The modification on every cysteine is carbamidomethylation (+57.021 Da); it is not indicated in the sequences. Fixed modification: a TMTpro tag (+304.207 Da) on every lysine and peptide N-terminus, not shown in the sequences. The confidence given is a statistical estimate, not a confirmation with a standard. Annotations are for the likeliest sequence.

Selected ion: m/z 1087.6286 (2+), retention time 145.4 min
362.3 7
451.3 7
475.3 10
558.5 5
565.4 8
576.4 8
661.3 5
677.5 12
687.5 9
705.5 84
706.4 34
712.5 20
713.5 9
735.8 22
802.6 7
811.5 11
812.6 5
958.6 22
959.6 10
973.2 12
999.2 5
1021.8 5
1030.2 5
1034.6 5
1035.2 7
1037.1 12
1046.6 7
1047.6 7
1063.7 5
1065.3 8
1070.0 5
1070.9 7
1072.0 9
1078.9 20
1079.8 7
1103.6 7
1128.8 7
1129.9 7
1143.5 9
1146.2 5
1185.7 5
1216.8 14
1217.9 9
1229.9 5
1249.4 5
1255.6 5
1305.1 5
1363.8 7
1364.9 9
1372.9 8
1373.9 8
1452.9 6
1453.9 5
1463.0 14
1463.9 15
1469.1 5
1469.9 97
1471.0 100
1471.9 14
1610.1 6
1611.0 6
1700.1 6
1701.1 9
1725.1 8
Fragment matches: {"y1 +K": 451.3, "y2 +N": 565.4, "y3 +F": 712.5, "y4 +V": 811.5, "y5 +F": 958.6, "y7 +GI": 1128.8, "y9 +PF": 1372.9, "y10 +P": 1469.9, "y10++": 735.8, "y12 +TE": 1700.1, "b1 +G": 362.3, "b2 +I": 475.3, "b3 +T": 576.4, "b4 +E": 705.5, "b5 +P": 802.6, "b7 +PF": 1046.6, "b8 +G": 1103.6, "b9 +I": 1216.8, "b10 +F": 1363.8, "b11 +V": 1463.0, "b12 +F": 1610.1, "y10-NH3": 1452.9, "b3-H2O": 558.5, "b4-H2O": 687.5, "a4": 677.5, "precursor-H2O++": 1078.9, "b4 M+1": 706.4, "y3 M+1": 713.5, "y4 M+1": 812.6, "y5 M+1": 959.6, "b9 M+1": 1217.9, "y9 M+1": 1373.9, "y10-NH3 M+1": 1453.9, "b11 M+1": 1463.9, "y10 M+1": 1471.0, "b12 M+1": 1611.0}
Best candidate: GITEPPFGIFVFNK
Chance of being right: 99%
Calculated monoisotopic mass: 2173.2433 Da
Mass error: -0.3 ppm
Matched intensity: 76%
Bond coverage: 12 of 13
From protein: Desmoglein-2 (DSG2, Q14126)
Taxon: Homo sapiens
Precursor neutral mass: 2173.243 Da

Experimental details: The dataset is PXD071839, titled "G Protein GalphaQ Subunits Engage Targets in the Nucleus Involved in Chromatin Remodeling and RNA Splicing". Taxonomy: Homo sapiens. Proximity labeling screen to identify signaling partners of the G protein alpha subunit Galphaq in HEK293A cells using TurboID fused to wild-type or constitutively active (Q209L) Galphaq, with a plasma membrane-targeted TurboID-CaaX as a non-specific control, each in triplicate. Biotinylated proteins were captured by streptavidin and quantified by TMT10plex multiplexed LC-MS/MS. Sample details: strain: HEK293A; material: cells; extract: streptavidin pulldown of biotinylated proteins; multiplexed conditions: Galphaq(Q209L)-TurboID, Galphaq(wild type)-TurboID, TurboID-CaaX control. Peptides were generated by digestion with trypsin. For these measurements the instrument was Orbitrap Fusion and fragmentation was done by CID. The fragment scans are low resolution (about ±0.5 m/z).